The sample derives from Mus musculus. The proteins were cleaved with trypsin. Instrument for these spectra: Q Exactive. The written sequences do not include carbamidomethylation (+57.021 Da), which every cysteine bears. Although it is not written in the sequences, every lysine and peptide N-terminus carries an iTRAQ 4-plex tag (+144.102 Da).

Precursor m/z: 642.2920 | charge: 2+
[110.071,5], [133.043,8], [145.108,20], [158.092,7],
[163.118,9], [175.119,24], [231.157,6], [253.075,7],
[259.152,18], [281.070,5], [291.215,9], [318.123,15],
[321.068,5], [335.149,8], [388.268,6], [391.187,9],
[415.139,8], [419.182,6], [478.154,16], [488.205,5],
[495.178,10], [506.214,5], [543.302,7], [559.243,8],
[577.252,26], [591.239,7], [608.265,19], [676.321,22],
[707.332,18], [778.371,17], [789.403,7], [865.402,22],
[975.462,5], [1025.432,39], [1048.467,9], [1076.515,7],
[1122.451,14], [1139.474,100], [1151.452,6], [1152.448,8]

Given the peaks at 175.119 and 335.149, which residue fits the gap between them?
That is a gap of 160.030, so it matches cysteine (C) with carbamidomethylation (residue mass 160.031).

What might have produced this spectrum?
NCSAVLCCR
Chance of being right: 99%
Other possibilities: nothing close

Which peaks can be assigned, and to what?
imm. C(cam) at 133.043, whole tag at 145.108, y1-NH3 at 158.092, y1 at 175.119, a1 at 231.157, b1 at 259.152, y2-NH3 at 318.123, internal CC at 321.068, y2 at 335.149, a2 at 391.187, b2 at 419.182, y3-NH3 at 478.154, b3-H2O at 488.205, y3 at 495.178, b3 at 506.214, b4-H2O at 559.243, b4 at 577.252, y4-NH3 at 591.239, y4 at 608.265, b5 at 676.321, y5 at 707.332, y6 at 778.371, b6 at 789.403, y7 at 865.402, y8 at 1025.432